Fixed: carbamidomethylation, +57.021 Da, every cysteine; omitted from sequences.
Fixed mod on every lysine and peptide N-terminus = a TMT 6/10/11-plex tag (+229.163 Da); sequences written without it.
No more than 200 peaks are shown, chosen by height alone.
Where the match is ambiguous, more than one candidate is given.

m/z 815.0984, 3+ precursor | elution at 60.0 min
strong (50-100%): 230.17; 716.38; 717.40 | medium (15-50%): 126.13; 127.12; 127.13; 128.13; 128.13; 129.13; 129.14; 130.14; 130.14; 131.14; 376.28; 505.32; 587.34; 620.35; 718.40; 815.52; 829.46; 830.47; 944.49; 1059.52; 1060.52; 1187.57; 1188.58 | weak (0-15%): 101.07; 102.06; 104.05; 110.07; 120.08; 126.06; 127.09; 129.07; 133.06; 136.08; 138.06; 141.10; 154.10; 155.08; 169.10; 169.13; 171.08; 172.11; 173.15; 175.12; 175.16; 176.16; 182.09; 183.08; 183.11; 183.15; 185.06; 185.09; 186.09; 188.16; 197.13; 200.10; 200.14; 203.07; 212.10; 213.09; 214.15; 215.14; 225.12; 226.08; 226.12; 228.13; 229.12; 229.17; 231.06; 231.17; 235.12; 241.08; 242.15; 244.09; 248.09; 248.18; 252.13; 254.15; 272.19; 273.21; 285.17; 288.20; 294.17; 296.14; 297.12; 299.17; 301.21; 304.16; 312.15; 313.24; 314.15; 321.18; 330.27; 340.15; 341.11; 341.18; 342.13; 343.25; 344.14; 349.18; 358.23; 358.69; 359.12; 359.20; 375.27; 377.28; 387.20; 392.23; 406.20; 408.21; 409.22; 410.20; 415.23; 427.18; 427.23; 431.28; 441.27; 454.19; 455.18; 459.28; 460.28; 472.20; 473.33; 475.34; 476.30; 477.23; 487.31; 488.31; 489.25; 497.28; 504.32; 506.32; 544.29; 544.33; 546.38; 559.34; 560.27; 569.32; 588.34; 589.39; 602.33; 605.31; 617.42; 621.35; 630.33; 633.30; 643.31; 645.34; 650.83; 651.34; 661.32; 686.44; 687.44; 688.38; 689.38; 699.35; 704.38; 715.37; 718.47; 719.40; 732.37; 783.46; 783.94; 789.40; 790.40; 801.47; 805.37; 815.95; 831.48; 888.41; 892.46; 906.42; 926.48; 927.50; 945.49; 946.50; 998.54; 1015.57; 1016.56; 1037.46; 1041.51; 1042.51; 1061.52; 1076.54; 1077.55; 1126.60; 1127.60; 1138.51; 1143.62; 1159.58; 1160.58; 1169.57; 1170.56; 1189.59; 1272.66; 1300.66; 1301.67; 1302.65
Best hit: AGTQELDDQIQANLPDEK
Certainty: secure
Calculated mass: 2442.2644 Da
Share of listed intensity explained: 77%
Bonds covered: 15 of 17
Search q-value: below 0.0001
Source protein: Calpain-1 catalytic subunit (Capn1, O35350)
Residues: 518-535
Protein's organism: Mus musculus
Observed mass: 2442.273 Da
Fragment assignments:
| m/z | ion |
|---|---|
| 376.28 | y1+ |
| 505.32 | y2+ |
| 620.35 | y3+ |
| 717.40 | y4+ |
| 359.20 | y4++ |
| 1015.57 | y7+ |
| 1143.62 | y8+ |
| 301.21 | b1+ |
| 358.23 | b2+ |
| 459.28 | b3+ |
| 587.34 | b4+ |
| 716.38 | b5+ |
| 829.46 | b6+ |
| 944.49 | b7+ |
| 1059.52 | b8+ |
| 1187.57 | b9+ |
| 1300.66 | b10+ |
| 487.31 | y2-H2O+ |
| 602.33 | y3-H2O+ |
| 927.50 | y6-NH3+ |
| 998.54 | y7-NH3+ |
| 1126.60 | y8-NH3+ |
| 441.27 | b3-H2O+ |
| 569.32 | b4-H2O+ |
| 699.35 | b5-NH3+ |
| 926.48 | b7-H2O+ |
| 1041.51 | b8-H2O+ |
| 1169.57 | b9-H2O+ |
| 273.21 | a1+ |
| 431.28 | a3+ |
| 559.34 | a4+ |
| 688.38 | a5+ |
| 801.47 | a6+ |
| 1159.58 | a9+ |
| 1272.66 | a10+ |
| 172.11 | int(QA-CO) |
| 185.09 | int(PD-CO) |
| 186.09 | int(AN) |
| 200.10 | int(QA) |
| 200.14 | int(NL-CO) |
| 203.07 | int(DD-CO) |
| 213.09 | int(PD) |
| 214.15 | int(QI-CO) |
| 228.13 | int(NL) |
| 229.12 | int(LD) |
| 231.06 | int(DD) |
| 242.15 | int(QI) |
| 244.09 | int(DQ) |
| 299.17 | int(ANL) |
| 314.15 | int(QAN) |
| 342.13 | int(PDE) |
| 344.14 | int(LDD) |
| 359.12 | int(DDQ) |
| 427.23 | int(IQAN) |
| 472.20 | int(LDDQ) |
| 101.07 | imm(Q) |
| 102.06 | imm(E) |
| 230.17 | tag ion |
| 126.13 | reporter ion |
| 127.12 | reporter ion |
| 127.13 | reporter ion |
| 128.13 | reporter ion |
| 128.13 | reporter ion |
| 129.13 | reporter ion |
| 129.14 | reporter ion |
| 130.14 | reporter ion |
| 130.14 | reporter ion |
| 131.14 | reporter ion |
| 231.17 | tag ion isotope |
| 377.28 | y1+ isotope |
| 460.28 | b3+ isotope |
| 488.31 | y2-H2O+ isotope |
| 506.32 | y2+ isotope |
| 588.34 | b4+ isotope |
| 621.35 | y3+ isotope |
| 689.38 | a5+ isotope |
| 718.40 | y4+ isotope |
| 719.40 | y4+ 2nd isotope |
| 830.47 | b6+ isotope |
| 831.48 | b6+ 2nd isotope |
| 945.49 | b7+ isotope |
| 946.50 | b7+ 2nd isotope |
| 1016.56 | y7+ isotope |
| 1042.51 | b8-H2O+ isotope |
| 1060.52 | b8+ isotope |
| 1061.52 | b8+ 2nd isotope |
| 1127.60 | y8-NH3+ isotope |
| 1160.58 | a9+ isotope |
| 1170.56 | b9-H2O+ isotope |
| 1188.58 | b9+ isotope |
| 1189.59 | b9+ 2nd isotope |
| 1301.67 | b10+ isotope |
Probable second peptide in the scan: EGQTCTMTCQFSVPNVK, 3+, precursor 815.74. Ions: y2+ 475.34, b3+ 544.29, y3+ 589.39, b4+ 645.34, y4+ 686.44, b5+ 805.37, b6+ 906.42, b7+ 1037.46, b8+ 1138.51

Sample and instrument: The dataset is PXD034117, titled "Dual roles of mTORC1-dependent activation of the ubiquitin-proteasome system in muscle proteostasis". The sample originates from Mus musculus. Experimental condition: material: skeletal muscle. Enzyme: trypsin. Spectra from Q Exactive HF.